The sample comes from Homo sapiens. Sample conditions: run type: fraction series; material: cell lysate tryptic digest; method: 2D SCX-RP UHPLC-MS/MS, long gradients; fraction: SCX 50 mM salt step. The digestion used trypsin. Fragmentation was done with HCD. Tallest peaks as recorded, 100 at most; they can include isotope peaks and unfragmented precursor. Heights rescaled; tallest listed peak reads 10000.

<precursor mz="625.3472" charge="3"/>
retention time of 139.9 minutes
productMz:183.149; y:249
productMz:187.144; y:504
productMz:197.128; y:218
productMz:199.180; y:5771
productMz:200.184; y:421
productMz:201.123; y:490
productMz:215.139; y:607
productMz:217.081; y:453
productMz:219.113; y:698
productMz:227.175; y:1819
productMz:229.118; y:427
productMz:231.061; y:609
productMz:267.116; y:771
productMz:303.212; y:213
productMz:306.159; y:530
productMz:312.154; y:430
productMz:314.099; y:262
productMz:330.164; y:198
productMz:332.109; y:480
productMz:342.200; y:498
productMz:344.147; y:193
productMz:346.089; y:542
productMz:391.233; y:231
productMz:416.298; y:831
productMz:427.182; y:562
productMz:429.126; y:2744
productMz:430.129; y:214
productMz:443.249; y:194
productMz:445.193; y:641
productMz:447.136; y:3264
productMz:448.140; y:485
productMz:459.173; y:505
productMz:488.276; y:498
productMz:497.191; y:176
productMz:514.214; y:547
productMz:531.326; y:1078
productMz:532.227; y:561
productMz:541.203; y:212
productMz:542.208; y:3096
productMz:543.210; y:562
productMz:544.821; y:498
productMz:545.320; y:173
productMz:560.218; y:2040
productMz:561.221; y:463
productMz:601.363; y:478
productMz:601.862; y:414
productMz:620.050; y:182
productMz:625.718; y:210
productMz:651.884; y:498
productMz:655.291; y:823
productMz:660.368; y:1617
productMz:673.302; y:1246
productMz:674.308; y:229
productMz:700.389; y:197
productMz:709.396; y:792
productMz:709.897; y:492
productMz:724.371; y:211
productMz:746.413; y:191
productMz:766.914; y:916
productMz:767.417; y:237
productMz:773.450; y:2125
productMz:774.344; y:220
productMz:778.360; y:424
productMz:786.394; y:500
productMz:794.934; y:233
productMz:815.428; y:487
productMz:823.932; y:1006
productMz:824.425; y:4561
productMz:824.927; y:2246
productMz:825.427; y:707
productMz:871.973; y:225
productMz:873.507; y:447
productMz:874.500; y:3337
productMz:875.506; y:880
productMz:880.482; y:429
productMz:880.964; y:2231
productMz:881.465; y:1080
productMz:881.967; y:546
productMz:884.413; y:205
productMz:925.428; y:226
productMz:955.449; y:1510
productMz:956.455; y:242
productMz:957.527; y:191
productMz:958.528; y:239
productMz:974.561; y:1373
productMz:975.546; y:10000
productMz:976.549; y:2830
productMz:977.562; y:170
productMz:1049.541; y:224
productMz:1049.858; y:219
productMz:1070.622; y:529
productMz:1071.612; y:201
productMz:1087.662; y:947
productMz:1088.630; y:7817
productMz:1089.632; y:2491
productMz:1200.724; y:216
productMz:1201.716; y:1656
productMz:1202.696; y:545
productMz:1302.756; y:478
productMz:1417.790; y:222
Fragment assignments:
* 303.212 = y(2) +KR
* 416.298 = y(3) +L
* 531.326 = y(4) +N(deam)
* 660.368 = y(5) +E
* 773.450 = y(6) +L
* 874.500 = y(7) +T
* 975.546 = y(8) +T
* 488.276 = y(8)++
* 1088.630 = y(9) +I
* 544.821 = y(9)++
* 1201.716 = y(10) +I
* 601.363 = y(10)++
* 1302.756 = y(11) +T
* 651.884 = y(11)++
* 1417.790 = y(12) +D
* 709.396 = y(12)++
* 766.914 = y(13)++ +D
* 824.425 = y(14)++ +D
* 880.964 = y(15)++ +L
* 227.175 = b(2) +IL
* 342.200 = b(3) +D
* 673.302 = b(6) +DDT
* 786.394 = b(7) +I
* 957.527 = y(8)-H2O
* 958.528 = y(8)-NH3
* 1070.622 = y(9)-H2O
* 1071.612 = y(9)-NH3
* 700.389 = y(12)-H2O++
* 815.428 = y(14)-H2O++
* 655.291 = b(6)-H2O
* 199.180 = a(2)
* 187.144 = internal TI-CO
* 197.128 = internal TI-H2O
* 201.123 = internal LD-CO
* 215.139 = internal TI
* 217.081 = internal DT
* 229.118 = internal LD
* 231.061 = internal DD
* 312.154 = internal DTI-H2O
* 314.099 = internal DDT-H2O
* 330.164 = internal DTI
* 332.109 = internal DDT
* 344.147 = internal LDD
* 346.089 = internal DDD
* 443.249 = internal DTII
* 445.193 = internal DDTI
* 447.136 = internal DDDT
* 459.173 = internal LDDD
* 200.184 = a(2) isotope
* 448.140 = internal DDDT isotope
* 545.320 = y(9)++ isotope
* 601.862 = y(10)++ isotope
* 674.308 = b(6) isotope
* 709.897 = y(12)++ isotope
* 767.417 = y(13)++ isotope
* 824.927 = y(14)++ isotope
* 825.427 = y(14)++ 2nd isotope
* 875.506 = y(7) isotope
* 881.465 = y(15)++ isotope
* 881.967 = y(15)++ 2nd isotope
* 976.549 = y(8) isotope
* 1089.632 = y(9) isotope
Call: ILDDDTIITTLEN(deam)LKR
Est. probability: 99%
Runners-up: none
PTMs: deamidation on N13; Elemental formula: C81H140N20O30; Monoisotopic mass: 1873.0044 Da; Share of listed intensity explained: 76%; Bonds covered: 14 of 15; Protein: Cytoplasmic dynein 1 heavy chain 1 (DYNC1H1, Q14204); Position in protein: 3760-3775; Precursor neutral mass: 1873.020 Da; Order not fixed by the main ion series: K15-R16